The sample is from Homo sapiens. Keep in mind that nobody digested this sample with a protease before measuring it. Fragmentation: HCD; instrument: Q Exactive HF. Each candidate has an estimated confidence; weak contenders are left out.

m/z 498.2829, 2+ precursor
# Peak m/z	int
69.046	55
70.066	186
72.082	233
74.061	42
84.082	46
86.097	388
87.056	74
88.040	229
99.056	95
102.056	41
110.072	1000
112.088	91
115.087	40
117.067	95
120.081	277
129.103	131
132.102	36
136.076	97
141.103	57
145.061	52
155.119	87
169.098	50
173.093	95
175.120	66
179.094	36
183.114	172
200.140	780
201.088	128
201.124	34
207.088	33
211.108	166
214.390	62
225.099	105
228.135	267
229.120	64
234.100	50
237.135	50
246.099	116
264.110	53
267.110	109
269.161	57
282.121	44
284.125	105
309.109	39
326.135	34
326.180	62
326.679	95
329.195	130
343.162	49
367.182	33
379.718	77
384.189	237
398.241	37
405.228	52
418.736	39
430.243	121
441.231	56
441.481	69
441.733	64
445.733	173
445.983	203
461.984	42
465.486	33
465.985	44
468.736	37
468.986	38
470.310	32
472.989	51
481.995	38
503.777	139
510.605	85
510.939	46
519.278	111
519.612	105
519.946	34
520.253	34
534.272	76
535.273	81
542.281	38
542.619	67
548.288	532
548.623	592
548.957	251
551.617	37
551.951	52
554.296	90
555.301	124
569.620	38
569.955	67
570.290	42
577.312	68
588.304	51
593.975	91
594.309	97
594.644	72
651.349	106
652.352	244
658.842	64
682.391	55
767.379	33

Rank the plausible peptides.
AEIKDIGHL
Estimated confidence: 98%

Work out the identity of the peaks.
84.08	immonium K-NH3
86.10	immonium L/I
88.04	immonium D
102.06	immonium E
110.07	immonium H
132.10	y(1)
173.09	a(2)
201.09	b(2)
269.16	y(2)
326.18	y(3)
398.24	y(7) 2+
554.30	y(5)
682.39	y(6)

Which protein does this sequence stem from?
RING finger protein 227 (RNF227, A6NIN4), residues 177 to 185.